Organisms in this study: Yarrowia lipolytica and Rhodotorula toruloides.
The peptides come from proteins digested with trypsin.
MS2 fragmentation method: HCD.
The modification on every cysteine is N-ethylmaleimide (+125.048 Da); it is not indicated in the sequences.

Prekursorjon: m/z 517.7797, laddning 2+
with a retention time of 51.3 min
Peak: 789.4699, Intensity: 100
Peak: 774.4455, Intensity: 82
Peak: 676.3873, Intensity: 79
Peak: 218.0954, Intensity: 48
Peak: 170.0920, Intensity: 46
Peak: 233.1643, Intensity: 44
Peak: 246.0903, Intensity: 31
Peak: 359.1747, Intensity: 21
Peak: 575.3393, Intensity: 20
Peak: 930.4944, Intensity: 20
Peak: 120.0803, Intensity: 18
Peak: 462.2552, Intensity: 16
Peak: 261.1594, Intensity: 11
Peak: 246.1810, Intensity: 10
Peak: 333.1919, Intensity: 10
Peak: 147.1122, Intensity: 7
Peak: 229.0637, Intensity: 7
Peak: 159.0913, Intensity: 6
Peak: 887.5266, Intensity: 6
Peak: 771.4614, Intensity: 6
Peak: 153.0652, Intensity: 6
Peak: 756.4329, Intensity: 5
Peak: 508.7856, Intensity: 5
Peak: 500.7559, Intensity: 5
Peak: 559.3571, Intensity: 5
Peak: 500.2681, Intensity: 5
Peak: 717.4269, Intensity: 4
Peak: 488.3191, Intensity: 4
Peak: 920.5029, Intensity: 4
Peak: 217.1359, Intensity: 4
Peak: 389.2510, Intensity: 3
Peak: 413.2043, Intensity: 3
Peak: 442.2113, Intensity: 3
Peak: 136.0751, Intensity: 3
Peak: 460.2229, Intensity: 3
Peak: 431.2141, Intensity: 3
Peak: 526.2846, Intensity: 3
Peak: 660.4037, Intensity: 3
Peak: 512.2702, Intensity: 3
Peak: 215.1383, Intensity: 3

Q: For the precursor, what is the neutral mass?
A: First m/z − 1.00728, then × 2: 1033.545 Da.

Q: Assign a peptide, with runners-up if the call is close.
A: NMLTISEVK
Conf.: secure

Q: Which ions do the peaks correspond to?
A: y7 (789.4699), y6 (676.3873), a2 (218.0954), b2 (246.0903), b3 (359.1747), y5 (575.3393), y4 (462.2552), y2 (246.1810), y1 (147.1122), b2-NH3 (229.0637), y7-H2O (771.4614), y8 (920.5029), b4-H2O (442.2113), b4 (460.2229), internal TISE (431.2141), internal LT (215.1383)
Looks chimeric with: FLGGTAVITR, 2+, precursor 517.80. Ions: b2 (261.1594), y3 (389.2510), y4 (488.3191), y5 (559.3571), y6 (660.4037), y7 (717.4269), y8 (774.4455), y9 (887.5266)